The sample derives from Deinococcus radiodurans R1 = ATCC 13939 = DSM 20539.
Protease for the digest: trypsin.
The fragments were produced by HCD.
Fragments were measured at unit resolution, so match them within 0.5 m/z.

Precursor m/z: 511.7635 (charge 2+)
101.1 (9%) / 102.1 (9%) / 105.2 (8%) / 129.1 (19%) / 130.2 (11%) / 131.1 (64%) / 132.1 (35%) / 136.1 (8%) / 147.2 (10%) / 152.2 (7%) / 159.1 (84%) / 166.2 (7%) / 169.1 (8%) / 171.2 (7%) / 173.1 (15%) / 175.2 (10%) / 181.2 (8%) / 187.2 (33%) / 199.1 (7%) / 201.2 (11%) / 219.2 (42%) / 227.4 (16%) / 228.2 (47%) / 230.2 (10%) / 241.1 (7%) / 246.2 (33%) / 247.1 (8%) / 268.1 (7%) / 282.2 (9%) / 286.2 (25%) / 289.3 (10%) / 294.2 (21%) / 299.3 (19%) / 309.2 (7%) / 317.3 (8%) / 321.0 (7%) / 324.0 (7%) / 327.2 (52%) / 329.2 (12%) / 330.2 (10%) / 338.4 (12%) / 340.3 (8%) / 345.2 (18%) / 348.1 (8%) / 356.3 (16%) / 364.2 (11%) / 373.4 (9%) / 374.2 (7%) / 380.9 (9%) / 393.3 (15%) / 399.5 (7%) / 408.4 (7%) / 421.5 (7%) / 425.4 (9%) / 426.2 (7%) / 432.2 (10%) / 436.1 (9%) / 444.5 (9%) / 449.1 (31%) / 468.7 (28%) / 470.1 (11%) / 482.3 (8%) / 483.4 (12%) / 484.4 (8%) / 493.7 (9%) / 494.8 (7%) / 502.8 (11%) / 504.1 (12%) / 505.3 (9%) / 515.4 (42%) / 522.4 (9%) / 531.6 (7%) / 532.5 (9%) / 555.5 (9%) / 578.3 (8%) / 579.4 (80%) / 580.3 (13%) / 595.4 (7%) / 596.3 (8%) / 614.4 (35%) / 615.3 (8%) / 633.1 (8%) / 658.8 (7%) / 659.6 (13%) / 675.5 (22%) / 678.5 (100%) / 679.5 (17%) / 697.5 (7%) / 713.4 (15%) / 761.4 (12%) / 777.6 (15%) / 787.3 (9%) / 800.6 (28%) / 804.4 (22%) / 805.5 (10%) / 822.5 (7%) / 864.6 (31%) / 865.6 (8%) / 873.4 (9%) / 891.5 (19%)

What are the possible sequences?
SASVVGEVM(+15.99)K
Certainty: secure, 99%

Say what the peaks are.
m/z 147.2: y1
m/z 294.2: y2
m/z 393.3: y3
m/z 522.4: y4
m/z 579.4: y5
m/z 678.5: y6
m/z 777.6: y7
m/z 864.6: y8
m/z 159.1: b2
m/z 246.2: b3
m/z 345.2: b4
m/z 228.2: b3-H2O
m/z 327.2: b4-H2O
m/z 483.4: b6-H2O
m/z 131.1: a2
m/z 317.3: a4
m/z 502.8: p-H2O 2+
m/z 580.3: y5 isotope
m/z 679.5: y6 isotope
m/z 865.6: y8 isotope

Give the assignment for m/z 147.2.
The ion at m/z 147.2 is y1, corresponding to the last residue (K), charge 1+.

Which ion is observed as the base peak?
Peak m/z 678.5 -> y6: the last 6 residues (VGEVMK), charge 1+.

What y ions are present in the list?
y1, y2, y3, y4, y5, y6, y7 and y8.

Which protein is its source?
DNA gyrase subunit A (gyrA, Q9RT53), residues 62 to 71.